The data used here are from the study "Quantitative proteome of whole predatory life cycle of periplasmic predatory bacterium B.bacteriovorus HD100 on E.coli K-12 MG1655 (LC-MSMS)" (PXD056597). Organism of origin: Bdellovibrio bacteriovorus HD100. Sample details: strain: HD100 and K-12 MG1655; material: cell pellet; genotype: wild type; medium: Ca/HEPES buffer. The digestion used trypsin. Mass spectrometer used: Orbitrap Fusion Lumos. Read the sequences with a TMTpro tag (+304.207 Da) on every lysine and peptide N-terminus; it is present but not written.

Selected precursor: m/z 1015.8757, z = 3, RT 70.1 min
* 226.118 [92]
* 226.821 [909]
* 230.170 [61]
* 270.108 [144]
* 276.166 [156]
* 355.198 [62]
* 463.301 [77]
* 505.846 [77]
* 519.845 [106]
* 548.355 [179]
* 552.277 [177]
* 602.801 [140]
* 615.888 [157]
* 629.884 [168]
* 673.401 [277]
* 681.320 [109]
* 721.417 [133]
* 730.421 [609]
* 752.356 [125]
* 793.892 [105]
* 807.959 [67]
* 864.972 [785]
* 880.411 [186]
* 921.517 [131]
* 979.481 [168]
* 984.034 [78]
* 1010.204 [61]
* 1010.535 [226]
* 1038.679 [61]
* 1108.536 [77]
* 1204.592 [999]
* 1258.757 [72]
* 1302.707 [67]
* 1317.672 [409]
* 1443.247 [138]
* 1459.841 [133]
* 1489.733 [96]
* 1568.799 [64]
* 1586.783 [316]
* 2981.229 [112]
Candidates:
#1 KTSLGYSNPGDLPQVQAEFETR: 99%
Elemental formula: C122[13C]14H215N31[15N]4O43 | Theoretical neutral mass: 3044.6064 Da | Intensity explained: 74% | Backbone bonds with an ion: 15 of 21 | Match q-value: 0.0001 | From protein: Outer membrane efflux protein (tolC, Q6MP65) | Residues: 225-246 | Organism: Bdellovibrio bacteriovorus | Precursor neutral mass: 3044.605 Da
Interpreted peaks:
* 226.118 [92] PQ internal
* 226.821 [909] ?
* 230.170 [61] ?
* 270.108 [144] PGD internal
* 276.166 [156] y2
* 355.198 [62] ?
* 463.301 [77] b3^2
* 505.846 [77] ?
* 519.845 [106] b4^2
* 548.355 [179] b5^2
* 552.277 [177] y4
* 602.801 [140] y10^2
* 615.888 [157] ?
* 629.884 [168] b6^2
* 673.401 [277] b7^2
* 681.320 [109] y5
* 721.417 [133] b8-H2O^2
* 730.421 [609] b8^2
* 752.356 [125] y6
* 793.892 [105] y14^2
* 807.959 [67] ?
* 864.972 [785] b11^2
* 880.411 [186] y7
* 921.517 [131] b12^2
* 979.481 [168] y8
* 984.034 [78] ?
* 1010.204 [61] precursor-NH3^3
* 1010.535 [226] ?
* 1038.679 [61] b4
* 1108.536 [77] ?
* 1204.592 [999] y10
* 1258.757 [72] b6
* 1302.707 [67] ?
* 1317.672 [409] y11
* 1443.247 [138] ?
* 1459.841 [133] b8
* 1489.733 [96] y13
* 1568.799 [64] ?
* 1586.783 [316] y14
* 2981.229 [112] ?